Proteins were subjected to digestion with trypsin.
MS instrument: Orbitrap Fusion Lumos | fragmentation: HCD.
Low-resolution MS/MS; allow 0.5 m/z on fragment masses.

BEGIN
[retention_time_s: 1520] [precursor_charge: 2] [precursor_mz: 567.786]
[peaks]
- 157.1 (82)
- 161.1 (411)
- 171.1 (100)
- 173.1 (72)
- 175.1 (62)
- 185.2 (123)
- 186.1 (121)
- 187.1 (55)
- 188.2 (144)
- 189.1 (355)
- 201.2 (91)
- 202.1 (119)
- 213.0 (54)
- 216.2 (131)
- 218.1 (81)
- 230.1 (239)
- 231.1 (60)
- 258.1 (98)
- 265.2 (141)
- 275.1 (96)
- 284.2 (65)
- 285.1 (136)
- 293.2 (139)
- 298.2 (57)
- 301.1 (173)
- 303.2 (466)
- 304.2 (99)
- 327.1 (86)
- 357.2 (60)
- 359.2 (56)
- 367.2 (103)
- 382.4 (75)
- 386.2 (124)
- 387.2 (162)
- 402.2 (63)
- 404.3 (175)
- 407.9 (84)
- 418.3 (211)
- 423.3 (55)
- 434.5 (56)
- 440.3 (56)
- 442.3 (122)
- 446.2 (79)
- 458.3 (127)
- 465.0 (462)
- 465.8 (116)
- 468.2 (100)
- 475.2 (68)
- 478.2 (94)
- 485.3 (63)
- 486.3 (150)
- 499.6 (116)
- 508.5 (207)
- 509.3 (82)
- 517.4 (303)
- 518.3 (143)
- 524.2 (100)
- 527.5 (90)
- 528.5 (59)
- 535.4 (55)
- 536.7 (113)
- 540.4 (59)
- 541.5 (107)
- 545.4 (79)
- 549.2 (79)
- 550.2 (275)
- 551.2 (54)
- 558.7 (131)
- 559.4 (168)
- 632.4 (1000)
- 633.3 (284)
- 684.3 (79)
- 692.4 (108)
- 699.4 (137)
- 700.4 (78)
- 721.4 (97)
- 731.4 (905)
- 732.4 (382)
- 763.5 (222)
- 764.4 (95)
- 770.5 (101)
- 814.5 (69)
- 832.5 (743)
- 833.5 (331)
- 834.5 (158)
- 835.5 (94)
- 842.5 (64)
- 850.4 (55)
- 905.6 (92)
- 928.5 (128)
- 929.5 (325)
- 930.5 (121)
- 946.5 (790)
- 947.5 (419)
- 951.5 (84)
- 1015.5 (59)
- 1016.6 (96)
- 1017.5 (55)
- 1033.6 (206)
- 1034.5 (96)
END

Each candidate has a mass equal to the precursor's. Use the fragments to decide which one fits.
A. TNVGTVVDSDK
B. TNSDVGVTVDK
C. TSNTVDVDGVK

C, that is, TSNTVDVDGVK. Matched b and y ions stand at 5 for A, 7 for B and 10 for C.

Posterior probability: 99%
Marked peaks: y4 418.3, y5 517.4, y6 632.4, y7 731.4, y8 832.5, y9 946.5, y10 1033.6, b2 189.1, b4 404.3, y9-H2O 928.5, y9-NH3 929.5, y10-H2O 1015.5, y10-NH3 1016.6, b2-H2O 171.1, b3-H2O 285.1, b4-H2O 386.2, b4-NH3 387.2, b5-H2O 485.3, b5-NH3 486.3, b7-H2O 699.4, a2 161.1, a3 275.1, y3 or b3 303.2, y6 13C 633.3, y7 13C 732.4, y8 13C 833.5, y9-NH3 13C 930.5, y9 13C 947.5, y10-NH3 13C 1017.5, y10 13C 1034.5